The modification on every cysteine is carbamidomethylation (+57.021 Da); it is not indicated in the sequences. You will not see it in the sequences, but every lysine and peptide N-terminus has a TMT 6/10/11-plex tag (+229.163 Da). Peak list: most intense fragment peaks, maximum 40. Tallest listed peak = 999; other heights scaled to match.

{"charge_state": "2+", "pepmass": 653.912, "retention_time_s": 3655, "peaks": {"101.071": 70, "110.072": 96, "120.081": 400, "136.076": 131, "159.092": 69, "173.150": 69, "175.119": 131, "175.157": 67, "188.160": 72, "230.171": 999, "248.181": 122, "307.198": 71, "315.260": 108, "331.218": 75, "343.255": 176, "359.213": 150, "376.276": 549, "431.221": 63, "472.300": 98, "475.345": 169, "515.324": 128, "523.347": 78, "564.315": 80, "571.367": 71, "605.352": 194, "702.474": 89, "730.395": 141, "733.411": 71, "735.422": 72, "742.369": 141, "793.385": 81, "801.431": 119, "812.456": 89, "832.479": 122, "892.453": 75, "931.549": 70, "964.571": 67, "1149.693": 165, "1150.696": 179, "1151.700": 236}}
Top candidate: ELVNFVK
Assignment confidence: 98%
Modifications: only the fixed ones
Elemental formula: C56[13C]8H105N11[15N]2O15
Theoretical neutral mass: 1305.8062 Da
Matched intensity: 45%
Bond coverage: 5 of 6
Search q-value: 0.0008
Source protein: Serine/threonine-protein phosphatase 4 regulatory subunit 3 (PPP4R3B, A0A669D5I0)
Position in protein: 332-338
Protein's organism: Oreochromis niloticus
Peak annotations: y1 (376.28) | y2 (475.35) | b1 (359.21) | b2 (472.30) | b3 (571.37) | b5 (832.48) | b6 (931.55) | a1 (331.22) | immonium F (120.08) | whole tag (230.17)

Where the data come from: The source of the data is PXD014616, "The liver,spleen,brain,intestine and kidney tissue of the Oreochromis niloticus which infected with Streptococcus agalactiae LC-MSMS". The origin of the sample is Oreochromis niloticus niloticus. Conditions of this sample: fraction: 5. Digestion was done with trypsin. The peptide ions were fragmented by HCD; the mass spectrometer was Q Exactive.